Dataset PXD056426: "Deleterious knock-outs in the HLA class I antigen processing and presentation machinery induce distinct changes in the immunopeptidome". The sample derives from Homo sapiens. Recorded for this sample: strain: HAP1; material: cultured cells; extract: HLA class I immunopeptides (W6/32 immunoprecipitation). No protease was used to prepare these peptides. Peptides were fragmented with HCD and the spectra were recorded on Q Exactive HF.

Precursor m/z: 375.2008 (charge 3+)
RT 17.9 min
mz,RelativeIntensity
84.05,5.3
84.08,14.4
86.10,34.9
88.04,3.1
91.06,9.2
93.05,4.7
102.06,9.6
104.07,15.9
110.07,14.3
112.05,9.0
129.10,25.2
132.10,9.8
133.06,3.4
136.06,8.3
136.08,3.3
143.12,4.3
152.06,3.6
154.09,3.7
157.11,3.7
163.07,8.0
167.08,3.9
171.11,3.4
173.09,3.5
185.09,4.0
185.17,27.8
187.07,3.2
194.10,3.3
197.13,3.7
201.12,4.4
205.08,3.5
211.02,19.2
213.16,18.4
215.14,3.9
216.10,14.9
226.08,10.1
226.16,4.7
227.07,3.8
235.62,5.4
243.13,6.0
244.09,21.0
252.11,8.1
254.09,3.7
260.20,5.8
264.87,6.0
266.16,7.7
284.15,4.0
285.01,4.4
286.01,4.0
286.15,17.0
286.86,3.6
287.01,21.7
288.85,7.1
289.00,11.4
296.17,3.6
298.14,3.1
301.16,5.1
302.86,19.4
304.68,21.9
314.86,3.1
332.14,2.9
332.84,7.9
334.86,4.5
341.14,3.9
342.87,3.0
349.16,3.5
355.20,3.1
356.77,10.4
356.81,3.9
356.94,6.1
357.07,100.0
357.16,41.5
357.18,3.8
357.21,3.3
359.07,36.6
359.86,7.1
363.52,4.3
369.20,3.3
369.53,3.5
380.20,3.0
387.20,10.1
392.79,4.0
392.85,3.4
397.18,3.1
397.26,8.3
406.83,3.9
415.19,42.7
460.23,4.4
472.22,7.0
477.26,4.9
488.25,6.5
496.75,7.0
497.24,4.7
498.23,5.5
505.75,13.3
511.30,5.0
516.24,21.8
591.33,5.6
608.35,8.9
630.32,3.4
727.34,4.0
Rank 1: REETPNHKL
Conf.: confident
Modifications: none; Error: +2.1 ppm; Explained intensity: 30%; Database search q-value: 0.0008; Measured neutral mass: 1122.581 Da; Order taken from the database: R1-E2
Peak annotations: 84.05: E-H2O immonium; 84.08: K-NH3 immonium; 86.10: L/I immonium; 102.06: E immonium; 110.07: H immonium; 132.10: y1; 260.20: y2; 286.15: b2; 296.17: y5-NH3++; 304.68: y5++; 349.16: int PNH; 355.20: y6++; 369.20: precursor-H2O+++; 369.53: precursor-NH3+++; 380.20: int NHK; 387.20: a3; 397.18: b3-H2O; 397.26: y3; 415.19: b3; 477.26: int PNHK; 488.25: a4; 496.75: b8++; 498.23: b4-H2O; 511.30: y4; 516.24: b4; 591.33: y5-NH3; 608.35: y5; 727.34: b6